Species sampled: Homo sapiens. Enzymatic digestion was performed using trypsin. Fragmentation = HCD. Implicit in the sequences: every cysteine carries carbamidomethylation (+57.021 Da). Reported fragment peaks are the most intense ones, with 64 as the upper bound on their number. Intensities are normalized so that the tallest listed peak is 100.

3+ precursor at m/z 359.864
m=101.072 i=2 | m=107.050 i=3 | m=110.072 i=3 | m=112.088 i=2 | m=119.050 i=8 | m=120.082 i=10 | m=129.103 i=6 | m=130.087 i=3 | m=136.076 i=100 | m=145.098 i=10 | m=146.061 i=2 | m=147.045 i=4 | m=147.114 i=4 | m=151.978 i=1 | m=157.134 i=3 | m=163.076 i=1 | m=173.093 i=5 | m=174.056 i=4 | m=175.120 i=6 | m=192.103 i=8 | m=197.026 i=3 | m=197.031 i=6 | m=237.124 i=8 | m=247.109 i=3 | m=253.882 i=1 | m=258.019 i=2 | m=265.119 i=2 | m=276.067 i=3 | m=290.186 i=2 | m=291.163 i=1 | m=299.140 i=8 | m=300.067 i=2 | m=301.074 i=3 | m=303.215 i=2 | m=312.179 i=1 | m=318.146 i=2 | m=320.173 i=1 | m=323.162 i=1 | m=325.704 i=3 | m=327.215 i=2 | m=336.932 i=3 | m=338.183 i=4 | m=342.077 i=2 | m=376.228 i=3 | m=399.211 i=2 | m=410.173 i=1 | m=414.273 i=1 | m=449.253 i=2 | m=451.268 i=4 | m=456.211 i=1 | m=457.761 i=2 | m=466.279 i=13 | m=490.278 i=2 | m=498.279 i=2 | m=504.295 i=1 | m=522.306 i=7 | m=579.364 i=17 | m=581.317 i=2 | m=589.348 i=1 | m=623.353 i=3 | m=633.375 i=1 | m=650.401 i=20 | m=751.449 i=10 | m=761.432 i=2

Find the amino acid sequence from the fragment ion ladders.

The precursor at m/z 359.864, charge 3+, has a neutral mass of 1076.570 Da.

Reading the y ions from the C-terminus, with water plus a proton (19.018) as the start:
y1 147.114: +128.096 = K
y2 303.215: +156.101 = R
y3 466.279: +163.064 = Y
y4 579.364: +113.085 = L/I
y5 650.401: +71.037 = A
y6 751.449: +101.048 = T
From the end of the y ladder to the whole peptide (MH+): 326.13 = a mass that would fit Y + Y

From these steps alone: {326.13}TALYRK. Leu and Ile weigh the same, so both are written L.

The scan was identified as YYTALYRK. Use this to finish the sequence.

326.13: YY, 326.127 by calculation
Calculated mass 1076.565 Da; observed 1076.570 Da.

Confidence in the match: 99%
What each peak is: 112.088 immonium R-NH3; 129.103 y1-H2O; 130.087 y1-NH3; 136.076 immonium Y; 145.098 internal TA-CO; 147.114 y1; 173.093 internal TA; 237.124 internal YT-CO; 247.109 internal YT-H2O; 265.119 internal YT; 290.186 y4++; 299.140 a2; 303.215 y2; 320.173 internal YR; 325.704 y5++; 376.228 y6++; 410.173 b3-H2O; 449.253 y3-NH3; 457.761 y7++; 466.279 y3; 504.295 internal ALYR; 579.364 y4; 633.375 y5-NH3; 650.401 y5; 751.449 y6